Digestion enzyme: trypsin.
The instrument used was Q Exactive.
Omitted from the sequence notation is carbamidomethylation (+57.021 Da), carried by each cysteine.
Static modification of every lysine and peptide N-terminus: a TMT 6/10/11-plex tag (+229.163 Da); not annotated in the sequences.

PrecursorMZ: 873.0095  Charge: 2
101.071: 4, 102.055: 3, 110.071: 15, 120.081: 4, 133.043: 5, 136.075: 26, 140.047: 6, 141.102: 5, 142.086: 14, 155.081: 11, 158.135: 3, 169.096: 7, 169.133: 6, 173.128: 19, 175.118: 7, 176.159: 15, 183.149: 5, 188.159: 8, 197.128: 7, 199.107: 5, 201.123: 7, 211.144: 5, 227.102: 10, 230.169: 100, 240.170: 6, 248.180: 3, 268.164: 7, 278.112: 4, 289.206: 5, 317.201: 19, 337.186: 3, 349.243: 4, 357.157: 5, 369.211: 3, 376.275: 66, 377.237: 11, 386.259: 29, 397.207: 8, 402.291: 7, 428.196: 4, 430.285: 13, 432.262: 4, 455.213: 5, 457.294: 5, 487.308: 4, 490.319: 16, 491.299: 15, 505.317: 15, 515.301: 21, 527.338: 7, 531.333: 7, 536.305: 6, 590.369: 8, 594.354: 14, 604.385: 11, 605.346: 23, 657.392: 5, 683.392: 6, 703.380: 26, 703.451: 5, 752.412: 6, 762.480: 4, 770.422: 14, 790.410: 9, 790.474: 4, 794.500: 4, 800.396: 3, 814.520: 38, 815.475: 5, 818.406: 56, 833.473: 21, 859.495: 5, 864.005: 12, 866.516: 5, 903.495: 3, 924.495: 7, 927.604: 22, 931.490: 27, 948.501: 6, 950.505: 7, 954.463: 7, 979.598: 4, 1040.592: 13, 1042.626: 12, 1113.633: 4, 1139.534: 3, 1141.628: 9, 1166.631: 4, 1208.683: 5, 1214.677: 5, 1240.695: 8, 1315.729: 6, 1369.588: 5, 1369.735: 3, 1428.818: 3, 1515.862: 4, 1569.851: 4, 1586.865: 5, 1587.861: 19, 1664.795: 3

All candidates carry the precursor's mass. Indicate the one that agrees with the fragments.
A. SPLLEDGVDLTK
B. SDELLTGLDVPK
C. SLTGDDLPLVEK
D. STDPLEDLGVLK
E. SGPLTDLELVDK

Option C.

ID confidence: 99%
Marked peaks: y1 at 376.275 | y2 at 505.317 | y3 at 604.385 | y5 at 814.520 | y6 at 927.604 | y7 at 1042.626 | y9 at 1214.677 | y10 at 1315.729 | y11 at 1428.818 | b1 at 317.201 | b2 at 430.285 | b3 at 531.333 | b5 at 703.380 | b6 at 818.406 | b7 at 931.490 | b9 at 1141.628 | b10 at 1240.695 | b11 at 1369.735 | y2-H2O at 487.308 | b6-H2O at 800.396 | a1 at 289.206 | a2 at 402.291 | a6 at 790.410 | a7 at 903.495 | a9 at 1113.633 | precursor-H2O^2 at 864.005 | imm E at 102.055 | cleaved tag at 230.169